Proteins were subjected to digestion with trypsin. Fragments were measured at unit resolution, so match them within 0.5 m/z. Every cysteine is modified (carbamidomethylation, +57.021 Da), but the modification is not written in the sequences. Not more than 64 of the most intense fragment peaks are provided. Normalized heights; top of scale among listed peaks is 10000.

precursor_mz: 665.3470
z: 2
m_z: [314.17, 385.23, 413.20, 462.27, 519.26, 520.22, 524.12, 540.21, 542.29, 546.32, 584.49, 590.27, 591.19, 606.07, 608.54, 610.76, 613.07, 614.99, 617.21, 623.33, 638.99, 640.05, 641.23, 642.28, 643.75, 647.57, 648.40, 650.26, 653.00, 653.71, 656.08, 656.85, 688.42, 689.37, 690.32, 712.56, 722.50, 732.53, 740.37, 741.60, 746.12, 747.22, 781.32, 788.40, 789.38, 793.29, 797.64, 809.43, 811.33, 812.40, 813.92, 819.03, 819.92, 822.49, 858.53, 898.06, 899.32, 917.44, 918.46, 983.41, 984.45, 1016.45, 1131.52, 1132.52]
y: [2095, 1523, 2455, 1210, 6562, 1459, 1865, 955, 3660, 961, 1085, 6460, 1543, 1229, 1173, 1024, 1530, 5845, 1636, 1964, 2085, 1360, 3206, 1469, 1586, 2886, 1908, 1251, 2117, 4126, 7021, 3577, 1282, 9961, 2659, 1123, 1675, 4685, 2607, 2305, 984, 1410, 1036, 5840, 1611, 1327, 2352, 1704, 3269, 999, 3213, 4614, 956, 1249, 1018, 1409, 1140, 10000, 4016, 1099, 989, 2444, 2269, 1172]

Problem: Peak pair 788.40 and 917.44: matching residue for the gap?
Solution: It works out to 129.04, which fits glutamate (E) (residue mass 129.04).

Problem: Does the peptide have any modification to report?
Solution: No reportable modification.

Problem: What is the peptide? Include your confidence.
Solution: TPDVEVVAGDISK
Match confidence: confident, 99%

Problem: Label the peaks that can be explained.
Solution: 314.17 (b3), 385.23 (a4), 413.20 (b4), 462.27 (y4), 519.26 (y5), 520.22 (y5 isotope), 524.12 (b5-H2O), 542.29 (b5), 590.27 (y6), 591.19 (y6 isotope), 614.99 (y12++), 623.33 (b6-H2O), 641.23 (b6), 642.28 (b6 isotope), 656.08 (precursor-H2O++), 689.37 (y7), 690.32 (y7 isotope), 740.37 (b7), 788.40 (y8), 789.38 (y8 isotope), 793.29 (b8-H2O), 811.33 (b8), 812.40 (b8 isotope), 917.44 (y9), 918.46 (y9 isotope), 983.41 (b10), 1016.45 (y10), 1131.52 (y11), 1132.52 (y11 isotope)

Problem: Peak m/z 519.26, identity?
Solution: m/z 519.26 represents y5, namely the last 5 residues (GDISK), charge 1+.

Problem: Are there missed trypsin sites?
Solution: There are none.